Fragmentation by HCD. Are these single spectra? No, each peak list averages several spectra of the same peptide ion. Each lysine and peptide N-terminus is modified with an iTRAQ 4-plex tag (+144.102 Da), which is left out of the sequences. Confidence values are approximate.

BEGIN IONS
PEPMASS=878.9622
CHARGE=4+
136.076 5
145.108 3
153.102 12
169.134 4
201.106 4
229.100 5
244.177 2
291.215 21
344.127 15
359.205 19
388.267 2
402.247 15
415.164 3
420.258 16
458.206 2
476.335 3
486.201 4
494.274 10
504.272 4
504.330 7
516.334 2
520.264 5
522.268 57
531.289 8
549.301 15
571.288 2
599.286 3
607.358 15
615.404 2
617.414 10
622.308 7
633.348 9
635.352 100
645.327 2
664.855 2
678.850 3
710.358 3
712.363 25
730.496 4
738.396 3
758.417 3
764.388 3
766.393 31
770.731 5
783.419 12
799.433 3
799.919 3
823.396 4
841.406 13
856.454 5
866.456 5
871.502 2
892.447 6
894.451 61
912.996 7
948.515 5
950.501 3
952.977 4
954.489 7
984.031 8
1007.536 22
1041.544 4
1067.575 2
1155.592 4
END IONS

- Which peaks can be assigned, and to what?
  y1 at 291.215 | y2 at 420.258 | y3 at 549.301 | y4 at 712.363 | y5 at 841.406 | y6 at 954.489 | y7 at 1067.575 | y10++ at 799.433 | y11++ at 856.454 | y12++ at 912.996 | y13++ at 948.515 | y14++ at 984.031 | y15++ at 1041.544 | y17++ at 1155.592 | y17+++ at 770.731 | b1 at 244.177 | b2 at 359.205 | b3 at 522.268 | b4 at 635.352 | b5 at 766.393 | b6 at 894.451 | b7 at 1007.536 | y2-H2O at 402.247 | y3-H2O at 531.289 | y5-H2O at 823.396 | a3 at 494.274 | a4 at 607.358 | a5 at 738.396 | a6 at 866.456 | internal PM-CO at 201.106 | internal PM at 229.100 | internal PMD at 344.127 | internal PMDA at 415.164 | internal PMDAA at 486.201 | internal PMDAAL at 599.286 | internal NKEE at 645.327 | imm(Y) at 136.076 | cleaved tag at 145.108

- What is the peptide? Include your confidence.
  #1 VDYIMQLPVPMDAALNKEELLEYEEK	secure

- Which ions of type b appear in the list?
  b1, b2, b3, b4, b5, b6 and b7.